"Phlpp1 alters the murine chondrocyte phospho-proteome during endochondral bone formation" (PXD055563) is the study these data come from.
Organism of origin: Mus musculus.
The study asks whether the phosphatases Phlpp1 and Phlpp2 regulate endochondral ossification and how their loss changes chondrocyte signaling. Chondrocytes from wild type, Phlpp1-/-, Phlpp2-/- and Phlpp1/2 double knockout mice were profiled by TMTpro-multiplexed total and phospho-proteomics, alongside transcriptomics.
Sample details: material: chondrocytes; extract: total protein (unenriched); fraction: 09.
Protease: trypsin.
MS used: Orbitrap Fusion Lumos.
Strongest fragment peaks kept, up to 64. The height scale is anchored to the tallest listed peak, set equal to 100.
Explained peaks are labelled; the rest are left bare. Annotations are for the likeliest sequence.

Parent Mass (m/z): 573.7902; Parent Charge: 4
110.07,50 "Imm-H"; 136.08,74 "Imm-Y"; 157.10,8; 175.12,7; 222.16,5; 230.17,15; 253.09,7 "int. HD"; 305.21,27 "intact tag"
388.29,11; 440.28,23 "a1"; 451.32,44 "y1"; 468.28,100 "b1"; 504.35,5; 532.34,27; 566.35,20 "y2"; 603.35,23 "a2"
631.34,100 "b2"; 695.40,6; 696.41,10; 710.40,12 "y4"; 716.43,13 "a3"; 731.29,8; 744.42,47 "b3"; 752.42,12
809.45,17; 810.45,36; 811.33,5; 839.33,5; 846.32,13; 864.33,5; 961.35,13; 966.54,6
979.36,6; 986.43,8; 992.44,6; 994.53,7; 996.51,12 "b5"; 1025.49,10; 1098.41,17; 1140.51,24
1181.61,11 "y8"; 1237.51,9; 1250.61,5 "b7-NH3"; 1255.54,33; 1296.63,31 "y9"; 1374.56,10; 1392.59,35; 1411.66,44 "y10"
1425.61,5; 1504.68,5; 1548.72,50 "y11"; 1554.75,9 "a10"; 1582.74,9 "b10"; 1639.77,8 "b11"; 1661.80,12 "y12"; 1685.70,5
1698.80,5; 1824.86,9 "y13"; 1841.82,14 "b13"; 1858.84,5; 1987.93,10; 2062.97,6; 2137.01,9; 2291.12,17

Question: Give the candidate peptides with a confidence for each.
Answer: (+304.21)-YYLHDDREGEGSDK(+304.21), probability 0.99